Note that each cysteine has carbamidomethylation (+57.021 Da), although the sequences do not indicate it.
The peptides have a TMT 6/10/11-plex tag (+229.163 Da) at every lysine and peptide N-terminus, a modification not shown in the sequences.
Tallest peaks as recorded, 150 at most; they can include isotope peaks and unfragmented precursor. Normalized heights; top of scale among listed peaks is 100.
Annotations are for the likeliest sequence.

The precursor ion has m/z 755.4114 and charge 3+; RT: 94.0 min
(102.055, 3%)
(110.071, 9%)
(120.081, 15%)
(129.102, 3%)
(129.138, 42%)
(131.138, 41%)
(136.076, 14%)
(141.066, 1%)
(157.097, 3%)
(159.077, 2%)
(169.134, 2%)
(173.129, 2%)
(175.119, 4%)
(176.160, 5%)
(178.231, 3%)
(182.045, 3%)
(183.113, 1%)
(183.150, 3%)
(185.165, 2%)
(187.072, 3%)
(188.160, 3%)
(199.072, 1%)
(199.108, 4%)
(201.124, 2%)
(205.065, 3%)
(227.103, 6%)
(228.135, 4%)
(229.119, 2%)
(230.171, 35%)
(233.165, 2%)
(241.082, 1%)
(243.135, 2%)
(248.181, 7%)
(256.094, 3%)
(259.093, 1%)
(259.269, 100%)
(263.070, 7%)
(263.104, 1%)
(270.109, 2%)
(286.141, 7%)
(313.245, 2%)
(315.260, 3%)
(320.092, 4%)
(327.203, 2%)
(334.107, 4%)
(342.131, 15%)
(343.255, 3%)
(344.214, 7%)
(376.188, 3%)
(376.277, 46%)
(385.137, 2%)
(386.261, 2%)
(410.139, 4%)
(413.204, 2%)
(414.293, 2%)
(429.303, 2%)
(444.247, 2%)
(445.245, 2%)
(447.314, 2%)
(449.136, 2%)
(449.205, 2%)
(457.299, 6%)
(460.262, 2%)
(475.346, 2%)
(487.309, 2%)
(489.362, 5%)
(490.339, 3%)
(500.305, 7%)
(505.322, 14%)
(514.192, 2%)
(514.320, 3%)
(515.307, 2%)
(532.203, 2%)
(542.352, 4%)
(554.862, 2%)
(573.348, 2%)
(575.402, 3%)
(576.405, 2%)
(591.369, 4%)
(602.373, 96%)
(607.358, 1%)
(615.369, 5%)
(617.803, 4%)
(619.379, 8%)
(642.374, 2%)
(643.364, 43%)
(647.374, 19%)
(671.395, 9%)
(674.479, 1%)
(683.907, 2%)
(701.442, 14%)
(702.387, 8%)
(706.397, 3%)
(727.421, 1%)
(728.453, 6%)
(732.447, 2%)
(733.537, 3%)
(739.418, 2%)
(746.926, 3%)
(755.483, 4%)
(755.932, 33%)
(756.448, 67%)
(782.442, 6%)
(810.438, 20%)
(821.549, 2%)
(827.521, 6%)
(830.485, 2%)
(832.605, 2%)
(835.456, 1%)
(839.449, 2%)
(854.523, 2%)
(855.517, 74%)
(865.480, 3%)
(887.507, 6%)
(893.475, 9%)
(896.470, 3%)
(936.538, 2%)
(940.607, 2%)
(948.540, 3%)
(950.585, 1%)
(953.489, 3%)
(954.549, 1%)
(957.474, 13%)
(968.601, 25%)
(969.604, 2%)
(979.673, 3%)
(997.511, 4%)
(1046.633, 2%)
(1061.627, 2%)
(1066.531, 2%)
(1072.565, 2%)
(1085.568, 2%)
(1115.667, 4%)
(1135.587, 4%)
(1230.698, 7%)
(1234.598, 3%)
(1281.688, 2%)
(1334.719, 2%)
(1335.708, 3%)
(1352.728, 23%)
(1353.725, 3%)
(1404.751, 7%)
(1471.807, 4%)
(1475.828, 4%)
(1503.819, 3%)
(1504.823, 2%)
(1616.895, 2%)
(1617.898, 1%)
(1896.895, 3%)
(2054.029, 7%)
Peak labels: y1 376.277 | y2 505.322 | y3 602.373 | y4 701.442 | y5 830.485 | y6 887.507 | b1 344.214 | b2 457.299 | b3 514.320 | b4 643.364 | b6 855.517 | b7 968.601 | b8 1115.667 | b9 1230.698 | y2-H2O 487.309 | y8-CH4SO 1085.568 | b5-NH3 739.418 | b7-H2O 950.585 | a2 429.303 | a4 615.369 | a6 827.521 | a7 940.607 | int(GE-CO) 159.077 | int(GE) 187.072 | int(PE-CO) 199.108 | int(EV-CO) 201.124 | int(M(ox)G) 205.065 | int(PE) 227.103 | int(EV) 229.119 | int(EL) 243.135 | int(DM(ox)) 263.070 | int(FD) 263.104 | int(GEV) 286.141 | int(DM(ox)G) 320.092 | int(M(ox)GE) 334.107 | int(IFD) 376.188 | int(FDM(ox)) 410.139 | int(DM(ox)GE) 449.136 | immonium E 102.055 | immonium F 120.081 | intact tag 230.171 | tag reporter 129.138 | tag reporter 131.138 | b7 13C 969.604
Rank 1: NIGELVIFDM(ox)GEVPEK
Confidence: 99%
PTMs: oxidation on M10
Elemental formula: C96[13C]8H168N20[15N]2O31S
Theoretical neutral mass: 2263.2176 Da
Precursor mass error: -2.3 ppm
Intensity explained: 48%
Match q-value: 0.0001
Protein match: Uncharacterized protein YwrJ (ywrJ, O05223)
Protein's organism: Bacillus subtilis
Order taken from the database: L5-V6

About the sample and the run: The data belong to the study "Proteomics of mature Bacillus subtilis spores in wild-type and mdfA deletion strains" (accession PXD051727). This one is from Bacillus subtilis PY79. Experimental condition: strain: PY79; material: mature spores; extract: high pH reversed-phase peptide fraction; fraction: 3. Proteins were digested with trypsin. The mass spectrometer was Orbitrap Fusion.